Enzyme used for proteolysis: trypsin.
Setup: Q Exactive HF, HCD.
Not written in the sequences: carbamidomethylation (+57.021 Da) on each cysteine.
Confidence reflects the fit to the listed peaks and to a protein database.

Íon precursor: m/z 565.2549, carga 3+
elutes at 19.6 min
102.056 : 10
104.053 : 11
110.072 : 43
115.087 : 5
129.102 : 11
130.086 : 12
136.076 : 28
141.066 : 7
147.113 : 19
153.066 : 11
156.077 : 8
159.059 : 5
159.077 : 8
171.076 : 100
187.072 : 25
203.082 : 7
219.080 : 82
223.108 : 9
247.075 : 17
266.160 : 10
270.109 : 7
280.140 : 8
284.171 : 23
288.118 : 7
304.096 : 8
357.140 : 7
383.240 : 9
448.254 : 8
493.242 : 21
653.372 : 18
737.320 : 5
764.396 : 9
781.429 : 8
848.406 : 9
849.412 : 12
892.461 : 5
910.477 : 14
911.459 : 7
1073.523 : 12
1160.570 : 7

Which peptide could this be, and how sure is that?
DMGETSYEQGNVVHK
Confidence: firm, 99%
Alternatives: none close

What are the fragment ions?
imm. E = 102.06, imm. M = 104.05, imm. H = 110.07, y1-H2O = 129.10, y1-NH3 = 130.09, imm. Y = 136.08, y1 = 147.11, int GE-CO = 159.08, int GE = 187.07, a2 = 219.08, b2 = 247.08, y2-H2O = 266.16, int GET-H2O = 270.11, y2 = 284.17, int GET = 288.12, b3 = 304.10, y3 = 383.24, y6 = 653.37, y7 = 781.43, y8-H2O = 892.46, y8 = 910.48, y10 = 1160.57

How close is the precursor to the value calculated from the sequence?
Theory gives m/z 565.2544; the error is then +0.9 ppm.